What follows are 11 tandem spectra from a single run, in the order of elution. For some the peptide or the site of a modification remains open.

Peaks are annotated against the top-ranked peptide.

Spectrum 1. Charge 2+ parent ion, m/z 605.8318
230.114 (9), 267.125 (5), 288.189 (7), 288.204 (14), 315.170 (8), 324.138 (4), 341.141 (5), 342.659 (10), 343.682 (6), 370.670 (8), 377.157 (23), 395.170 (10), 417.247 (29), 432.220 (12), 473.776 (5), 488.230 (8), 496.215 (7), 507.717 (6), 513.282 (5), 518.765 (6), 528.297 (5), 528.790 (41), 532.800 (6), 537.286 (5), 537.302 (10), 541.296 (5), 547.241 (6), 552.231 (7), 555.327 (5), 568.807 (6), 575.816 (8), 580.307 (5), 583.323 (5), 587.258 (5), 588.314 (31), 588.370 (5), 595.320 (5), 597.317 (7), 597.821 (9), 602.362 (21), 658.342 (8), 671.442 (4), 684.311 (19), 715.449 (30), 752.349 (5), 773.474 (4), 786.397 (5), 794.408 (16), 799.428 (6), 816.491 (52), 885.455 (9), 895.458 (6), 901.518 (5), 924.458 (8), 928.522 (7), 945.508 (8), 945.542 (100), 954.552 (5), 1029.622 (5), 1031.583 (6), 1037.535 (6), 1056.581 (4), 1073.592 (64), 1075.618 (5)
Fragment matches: 288.204 (y(2) +LR); 417.247 (y(3) +E); 602.362 (y(4) +K[Carbamidomethyl]); 715.449 (y(5) +L); 816.491 (y(6) +T); 945.542 (y(7) +E); 1073.592 (y(8) +Q); 537.302 (y(8)++); 395.170 (b(3) +HQE); 496.215 (b(4) +T); 794.408 (b(6) +LK[Carbamidomethyl]); 518.765 (b(8)++ +EL); 928.522 (y(7)-NH3); 1056.581 (y(8)-NH3); 528.297 (y(8)-H2O++); 528.790 (y(8)-NH3++); 377.157 (b(3)-H2O); 597.317 (parent-NH3++); 597.821 (parent-NH3++ iso1)
Peptide: HQETLK[Carbamidomethyl]ELR - high
Explained intensity: 59% | Bonds covered: 8 of 8 | Measured neutral mass: 1209.649 Da

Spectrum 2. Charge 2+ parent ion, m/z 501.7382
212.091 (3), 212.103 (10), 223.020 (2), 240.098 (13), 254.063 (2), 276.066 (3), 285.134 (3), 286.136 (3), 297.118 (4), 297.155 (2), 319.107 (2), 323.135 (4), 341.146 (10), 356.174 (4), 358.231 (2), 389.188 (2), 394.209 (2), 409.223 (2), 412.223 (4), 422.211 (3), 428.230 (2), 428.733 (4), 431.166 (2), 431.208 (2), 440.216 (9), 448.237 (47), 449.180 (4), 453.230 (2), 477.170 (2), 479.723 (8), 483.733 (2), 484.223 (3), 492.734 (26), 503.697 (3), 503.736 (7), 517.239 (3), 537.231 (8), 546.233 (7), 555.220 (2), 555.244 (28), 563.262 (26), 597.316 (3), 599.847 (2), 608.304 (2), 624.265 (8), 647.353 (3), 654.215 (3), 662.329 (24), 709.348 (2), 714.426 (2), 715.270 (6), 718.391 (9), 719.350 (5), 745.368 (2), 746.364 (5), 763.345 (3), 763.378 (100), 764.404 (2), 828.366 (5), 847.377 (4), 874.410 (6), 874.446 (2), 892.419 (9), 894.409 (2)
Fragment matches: 448.237 (y(3) +C[Carbamidomethyl]LR); 563.262 (y(4) +D); 662.329 (y(5) +V); 763.378 (y(6) +T); 874.410 (y(7) +E[Dehydrated]); 240.098 (b(2) +QE[Dehydrated]); 341.146 (b(3) +T); 440.216 (b(4) +V); 555.244 (b(5) +D); 715.270 (b(6) +C[Carbamidomethyl]); 828.366 (b(7) +L); 431.208 (y(3)-NH3); 546.233 (y(4)-NH3); 745.368 (y(6)-H2O); 323.135 (b(3)-H2O); 537.231 (b(5)-H2O); 212.103 (a(2)); 492.734 (parent-H2O++); 276.066 (internal DC[Carbamidomethyl])
Peptide: QE[Dehydrated]TVDC[Carbamidomethyl]LR - moderate
Measured neutral mass: 1001.462 Da

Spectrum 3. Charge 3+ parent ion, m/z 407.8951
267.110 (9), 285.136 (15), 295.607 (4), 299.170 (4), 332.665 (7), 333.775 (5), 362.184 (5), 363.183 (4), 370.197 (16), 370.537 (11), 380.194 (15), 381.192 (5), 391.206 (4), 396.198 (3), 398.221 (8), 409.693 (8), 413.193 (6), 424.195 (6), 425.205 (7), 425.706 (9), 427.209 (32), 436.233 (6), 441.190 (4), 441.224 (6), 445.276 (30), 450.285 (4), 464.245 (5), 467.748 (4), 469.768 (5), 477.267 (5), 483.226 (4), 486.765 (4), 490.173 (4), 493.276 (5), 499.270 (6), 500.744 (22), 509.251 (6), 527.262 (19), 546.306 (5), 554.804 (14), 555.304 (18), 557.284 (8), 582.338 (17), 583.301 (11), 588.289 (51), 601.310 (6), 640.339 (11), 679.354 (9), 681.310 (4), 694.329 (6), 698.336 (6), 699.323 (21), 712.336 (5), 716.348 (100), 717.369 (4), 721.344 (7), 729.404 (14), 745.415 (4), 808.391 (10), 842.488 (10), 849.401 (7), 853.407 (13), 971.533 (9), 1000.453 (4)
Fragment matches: none
Peptide: no confident match
Measured neutral mass: 1220.663 Da

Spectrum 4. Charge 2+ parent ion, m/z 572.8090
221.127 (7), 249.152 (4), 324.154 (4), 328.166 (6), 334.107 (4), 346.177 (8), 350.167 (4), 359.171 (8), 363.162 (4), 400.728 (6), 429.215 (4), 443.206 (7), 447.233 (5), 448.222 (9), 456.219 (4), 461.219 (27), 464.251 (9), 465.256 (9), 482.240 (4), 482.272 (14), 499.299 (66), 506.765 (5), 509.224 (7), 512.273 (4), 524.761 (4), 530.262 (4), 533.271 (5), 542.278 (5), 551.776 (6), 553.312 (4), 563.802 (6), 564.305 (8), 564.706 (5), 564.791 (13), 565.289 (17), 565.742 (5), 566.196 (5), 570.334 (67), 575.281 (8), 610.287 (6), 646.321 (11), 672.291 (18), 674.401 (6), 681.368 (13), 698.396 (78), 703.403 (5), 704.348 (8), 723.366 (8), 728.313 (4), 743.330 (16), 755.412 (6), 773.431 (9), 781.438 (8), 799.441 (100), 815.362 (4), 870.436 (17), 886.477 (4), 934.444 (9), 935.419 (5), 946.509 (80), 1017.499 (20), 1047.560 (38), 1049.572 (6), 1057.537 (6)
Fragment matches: 499.299 (y(4)); 570.334 (y(5) +A); 698.396 (y(6) +Q); 799.441 (y(7) +T); 946.509 (y(8) +F); 1047.560 (y(9) +T); 346.177 (b(3) +PTF); 575.281 (b(5) +TQ); 646.321 (b(6) +A); 482.272 (y(4)-NH3); 553.312 (y(5)-NH3); 681.368 (y(6)-NH3); 781.438 (y(7)-H2O); 328.166 (b(3)-H2O); 429.215 (b(4)-H2O); 563.802 (parent-H2O++); 448.222 (internal FTQA); 564.305 (parent-H2O++ iso1)
Peptide: PTFTQAPQVR - very high
Explained intensity: 60% | Bonds covered: 6 of 9 | Measured neutral mass: 1143.603 Da

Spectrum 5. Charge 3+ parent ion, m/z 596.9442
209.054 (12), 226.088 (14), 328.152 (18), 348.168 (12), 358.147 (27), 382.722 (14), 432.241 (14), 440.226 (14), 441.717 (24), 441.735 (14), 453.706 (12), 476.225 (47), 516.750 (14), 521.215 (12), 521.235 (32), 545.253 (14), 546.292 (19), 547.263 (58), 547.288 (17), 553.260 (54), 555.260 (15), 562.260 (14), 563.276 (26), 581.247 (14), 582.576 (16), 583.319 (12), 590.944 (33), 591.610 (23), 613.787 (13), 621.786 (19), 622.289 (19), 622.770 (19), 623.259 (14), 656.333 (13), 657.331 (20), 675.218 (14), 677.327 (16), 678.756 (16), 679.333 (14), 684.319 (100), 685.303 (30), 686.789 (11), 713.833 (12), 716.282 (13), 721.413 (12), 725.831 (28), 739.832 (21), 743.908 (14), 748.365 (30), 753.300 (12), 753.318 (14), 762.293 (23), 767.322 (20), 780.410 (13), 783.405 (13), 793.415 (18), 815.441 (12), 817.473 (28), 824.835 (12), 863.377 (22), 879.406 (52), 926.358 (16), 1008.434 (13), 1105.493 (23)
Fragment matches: 546.292 (y(4)); 677.327 (y(5) +M); 748.365 (y(6) +A); 879.406 (y(7) +M); 1008.434 (y(8) +E); 1105.493 (y(9) +P); 553.260 (y(9)++); 621.786 (y(10)++ +H); 725.831 (y(12)++ +HA); 476.225 (b(4)); 547.263 (b(5) +A); 684.319 (b(6) +H); 521.235 (b(9)++ +PEM); 686.789 (b(12)++ +AME); 209.054 (b(2)-NH3); 590.944 (parent-H2O+++); 348.168 (internal D[Dehydrated]IH); 622.289 (y(10)++ iso1)
Peptide: QD[Dehydrated]IHAHPEMAMEEIR - high
Explained intensity: 43% | Bonds covered: 10 of 14 | Measured neutral mass: 1787.811 Da

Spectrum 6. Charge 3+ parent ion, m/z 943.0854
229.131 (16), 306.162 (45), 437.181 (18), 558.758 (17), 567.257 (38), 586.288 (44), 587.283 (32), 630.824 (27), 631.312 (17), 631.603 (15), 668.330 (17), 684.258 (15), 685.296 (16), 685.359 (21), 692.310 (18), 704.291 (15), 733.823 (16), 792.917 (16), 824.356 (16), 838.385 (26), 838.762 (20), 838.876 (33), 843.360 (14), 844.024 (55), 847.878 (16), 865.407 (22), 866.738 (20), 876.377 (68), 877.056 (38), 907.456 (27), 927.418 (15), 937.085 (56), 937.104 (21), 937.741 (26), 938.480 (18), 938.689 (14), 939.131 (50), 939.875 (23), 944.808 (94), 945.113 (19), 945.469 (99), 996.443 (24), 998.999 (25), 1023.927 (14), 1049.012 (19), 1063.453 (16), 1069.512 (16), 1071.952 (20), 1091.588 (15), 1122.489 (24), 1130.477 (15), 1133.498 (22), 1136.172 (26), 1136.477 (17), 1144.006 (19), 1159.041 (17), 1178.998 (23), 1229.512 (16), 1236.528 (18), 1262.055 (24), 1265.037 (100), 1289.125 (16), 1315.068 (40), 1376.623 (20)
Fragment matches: 306.162 (y(2) +MR); 865.407 (y(7)); 996.443 (y(8) +M); 1133.498 (y(9) +H); 567.257 (y(9)++); 1071.952 (y(18)++); 1178.998 (y(20)++ +DV); 843.360 (y(22)+++ +GN); 876.377 (y(23)+++ +V); 586.288 (b(6)); 685.359 (b(7) +V); 733.823 (b(14)++); 847.878 (b(16)++ +LD); 1063.453 (y(18)-NH3++); 668.330 (b(7)-NH3); 1136.477 (b(11)-NH3); 838.876 (b(16)-H2O++); 1023.927 (b(19)-NH3++); 937.085 (parent-H2O+++)
Peptide: SLVGNDVC[Carbamidomethyl]NGHPDTLDHMTTVEEMR - high
Explained intensity: 30% | Bonds covered: 10 of 24 | Measured neutral mass: 2826.234 Da

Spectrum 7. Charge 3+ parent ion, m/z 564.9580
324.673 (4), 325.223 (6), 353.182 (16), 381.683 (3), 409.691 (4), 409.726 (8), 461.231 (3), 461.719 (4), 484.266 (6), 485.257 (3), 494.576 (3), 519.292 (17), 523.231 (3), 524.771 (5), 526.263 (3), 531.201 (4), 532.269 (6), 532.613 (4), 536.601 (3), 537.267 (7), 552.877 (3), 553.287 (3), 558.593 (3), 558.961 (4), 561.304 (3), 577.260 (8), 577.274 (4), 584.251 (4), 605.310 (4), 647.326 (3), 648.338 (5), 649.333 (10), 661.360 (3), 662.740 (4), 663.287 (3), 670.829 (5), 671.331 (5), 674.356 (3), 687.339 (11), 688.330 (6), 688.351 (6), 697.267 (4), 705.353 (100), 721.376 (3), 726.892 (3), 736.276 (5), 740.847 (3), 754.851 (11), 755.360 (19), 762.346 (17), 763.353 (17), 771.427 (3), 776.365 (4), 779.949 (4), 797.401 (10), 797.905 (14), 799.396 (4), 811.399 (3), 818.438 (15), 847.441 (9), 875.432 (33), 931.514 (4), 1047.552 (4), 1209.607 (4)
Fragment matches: 519.292 (y(4)); 648.338 (y(5) +E); 324.673 (y(5)++); 705.353 (y(6) +G); 353.182 (y(6)++); 818.438 (y(7) +I); 409.726 (y(7)++); 931.514 (y(8) +L); 1209.607 (y(10) +YD); 605.310 (y(10)++); 670.829 (y(11)++ +M); 740.847 (y(13)++ +S[Dehydrated]A); 797.401 (y(14)++ +I); 484.266 (b(5)); 647.326 (b(6) +Y); 762.346 (b(7) +D); 875.432 (b(8) +L); 687.339 (y(6)-H2O); 688.330 (y(6)-NH3); 847.441 (a(8)); 558.961 (parent-H2O+++); 671.331 (y(11)++ iso1); 797.905 (y(14)++ iso1)
Peptide: VIS[Dehydrated]AMYDLIGETDRK - high
Explained intensity: 60% | Bonds covered: 10 of 14 | Measured neutral mass: 1691.852 Da

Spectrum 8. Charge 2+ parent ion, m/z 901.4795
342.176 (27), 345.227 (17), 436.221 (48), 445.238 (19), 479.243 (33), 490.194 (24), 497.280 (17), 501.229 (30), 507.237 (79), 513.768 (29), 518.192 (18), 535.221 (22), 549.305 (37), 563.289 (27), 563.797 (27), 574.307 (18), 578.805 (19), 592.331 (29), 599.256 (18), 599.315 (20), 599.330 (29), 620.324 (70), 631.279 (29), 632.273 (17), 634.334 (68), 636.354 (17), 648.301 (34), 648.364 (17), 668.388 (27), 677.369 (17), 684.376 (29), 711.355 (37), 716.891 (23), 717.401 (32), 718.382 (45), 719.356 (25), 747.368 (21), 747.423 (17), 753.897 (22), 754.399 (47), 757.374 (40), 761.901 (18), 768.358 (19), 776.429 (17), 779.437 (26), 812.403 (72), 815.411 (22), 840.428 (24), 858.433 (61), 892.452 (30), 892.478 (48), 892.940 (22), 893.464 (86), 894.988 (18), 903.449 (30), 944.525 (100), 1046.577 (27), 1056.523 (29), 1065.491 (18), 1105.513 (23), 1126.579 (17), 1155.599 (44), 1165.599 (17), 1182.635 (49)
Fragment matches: 436.221 (y(4)); 677.369 (y(7) +AAV); 776.429 (y(8) +V); 944.525 (y(10) +PA); 1182.635 (y(12) +HT); 648.364 (y(13)++ +L); 716.891 (y(14)++ +H); 507.237 (b(4)); 620.324 (b(5) +L); 757.374 (b(6) +H); 858.433 (b(7) +T); 513.768 (b(9)++ +PA); 563.289 (b(10)++ +V); 634.334 (b(12)++ +AA); 1165.599 (y(12)-NH3); 840.428 (b(7)-H2O); 718.382 (b(14)-H2O++); 753.897 (b(15)-H2O++); 479.243 (a(4)); 592.331 (a(5)); 892.478 (parent-H2O++)
Peptide: C[Pyro-carbamidomethyl]IIHLHTPAVAAVSAMK - moderate
Measured neutral mass: 1800.944 Da

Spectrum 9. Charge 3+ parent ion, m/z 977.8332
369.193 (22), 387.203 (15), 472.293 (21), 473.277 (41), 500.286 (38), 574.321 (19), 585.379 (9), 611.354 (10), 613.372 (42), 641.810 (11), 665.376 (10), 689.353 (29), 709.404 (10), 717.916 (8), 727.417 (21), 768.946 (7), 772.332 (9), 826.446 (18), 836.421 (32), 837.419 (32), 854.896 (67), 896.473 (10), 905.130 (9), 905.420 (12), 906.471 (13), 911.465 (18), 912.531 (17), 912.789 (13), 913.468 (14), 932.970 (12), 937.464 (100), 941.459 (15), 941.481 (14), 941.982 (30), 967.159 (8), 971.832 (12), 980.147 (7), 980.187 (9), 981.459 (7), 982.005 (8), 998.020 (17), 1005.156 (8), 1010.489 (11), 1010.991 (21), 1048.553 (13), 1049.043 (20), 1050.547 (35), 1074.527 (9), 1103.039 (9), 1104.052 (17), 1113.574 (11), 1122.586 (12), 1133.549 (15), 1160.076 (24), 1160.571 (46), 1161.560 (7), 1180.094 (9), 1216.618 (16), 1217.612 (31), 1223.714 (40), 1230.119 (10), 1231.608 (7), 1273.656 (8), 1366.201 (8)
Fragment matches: 981.459 (y(8)); 905.420 (y(16)++); 1010.489 (y(18)++ +PL); 1074.527 (y(19)++ +K); 1103.039 (y(20)++ +G); 1160.076 (y(21)++ +N); 1216.618 (y(22)++ +L); 1366.201 (y(24)++ +WL); 387.203 (b(3) +VTW); 500.286 (b(4) +L); 613.372 (b(5) +L); 727.417 (b(6) +N); 912.531 (b(8) +GK); 369.193 (b(3)-H2O); 709.404 (b(6)-H2O); 472.293 (a(4)); 585.379 (a(5)); 971.832 (parent-H2O+++); 1010.991 (y(18)++ iso1); 1160.571 (y(21)++ iso1)
Peptide: VTWLLNGKPLAPNADC[Carbamidomethyl]SITFDNATQK[Carbamidomethyl] - very low; or VTWLLNGKPLAPNADC[Carbamidomethyl]SITFD[Carbamidomethyl]NATQK - very low
Localization is not certain.
Measured neutral mass: 2930.478 Da

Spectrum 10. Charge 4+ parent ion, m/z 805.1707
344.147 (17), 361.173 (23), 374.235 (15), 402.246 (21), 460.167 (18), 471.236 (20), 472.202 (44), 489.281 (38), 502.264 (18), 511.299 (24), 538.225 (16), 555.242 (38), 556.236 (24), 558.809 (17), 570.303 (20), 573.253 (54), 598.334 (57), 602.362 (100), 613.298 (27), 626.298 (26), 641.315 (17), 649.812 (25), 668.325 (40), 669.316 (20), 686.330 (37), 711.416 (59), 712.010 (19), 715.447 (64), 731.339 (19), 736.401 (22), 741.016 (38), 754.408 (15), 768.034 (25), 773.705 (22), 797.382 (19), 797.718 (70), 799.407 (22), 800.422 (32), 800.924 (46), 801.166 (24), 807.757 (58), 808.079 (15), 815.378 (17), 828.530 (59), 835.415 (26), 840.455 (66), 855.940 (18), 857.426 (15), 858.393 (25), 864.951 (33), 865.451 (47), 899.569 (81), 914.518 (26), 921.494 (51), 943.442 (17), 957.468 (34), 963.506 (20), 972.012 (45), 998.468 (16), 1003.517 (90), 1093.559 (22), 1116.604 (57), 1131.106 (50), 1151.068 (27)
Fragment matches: 402.246 (y(3) +LNR); 489.281 (y(4) +S); 602.362 (y(5) +L); 715.447 (y(6) +L); 828.530 (y(7) +L); 899.569 (y(8) +A); 1131.106 (y(21)++); 754.408 (y(21)+++); 471.236 (b(4)); 570.303 (b(5) +V)
Peptide: YGLHVC[Trioxidation]HVPSYSPHAVAEHSVALLLSLNR - very low
Measured neutral mass: 3216.654 Da

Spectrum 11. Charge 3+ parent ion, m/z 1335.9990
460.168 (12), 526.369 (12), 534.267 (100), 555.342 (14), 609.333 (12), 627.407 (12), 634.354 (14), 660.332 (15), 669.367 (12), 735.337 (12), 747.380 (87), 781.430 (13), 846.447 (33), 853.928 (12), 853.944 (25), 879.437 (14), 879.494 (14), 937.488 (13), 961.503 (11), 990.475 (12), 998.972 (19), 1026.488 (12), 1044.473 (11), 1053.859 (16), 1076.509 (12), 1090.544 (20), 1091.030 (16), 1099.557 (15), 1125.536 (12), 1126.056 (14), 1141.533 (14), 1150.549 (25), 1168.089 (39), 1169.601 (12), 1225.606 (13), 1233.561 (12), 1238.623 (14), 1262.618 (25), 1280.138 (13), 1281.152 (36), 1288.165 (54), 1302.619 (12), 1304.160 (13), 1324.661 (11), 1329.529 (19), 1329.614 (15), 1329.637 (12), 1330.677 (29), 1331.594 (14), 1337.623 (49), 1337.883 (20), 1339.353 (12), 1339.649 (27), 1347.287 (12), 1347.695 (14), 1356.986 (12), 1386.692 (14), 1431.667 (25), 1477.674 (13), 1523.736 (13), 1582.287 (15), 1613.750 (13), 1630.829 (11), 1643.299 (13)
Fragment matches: 534.267 (y(5)); 747.380 (y(7) +NV); 846.447 (y(8) +V); 1168.089 (y(21)++); 526.369 (b(5)); 627.407 (b(6) +T); 1302.619 (b(23)++); 1523.736 (b(27)++); 460.168 (internal DTNE)
Peptide: VLLLSTHSDYDPISETILDTNEFGEQQLVNVGWGSK via the M+1 peak - low
Measured neutral mass: 4004.975 Da (M+1 peak)

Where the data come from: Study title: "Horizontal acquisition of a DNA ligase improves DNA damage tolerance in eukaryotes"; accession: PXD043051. Sample from Adineta vaga. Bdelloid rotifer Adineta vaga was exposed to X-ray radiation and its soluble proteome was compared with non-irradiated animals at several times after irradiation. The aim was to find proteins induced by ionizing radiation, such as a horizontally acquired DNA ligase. Recorded for this sample: material: whole animal soluble protein extract. Digestion was done with trypsin. The experiment used timsTOF Pro as its mass spectrometer.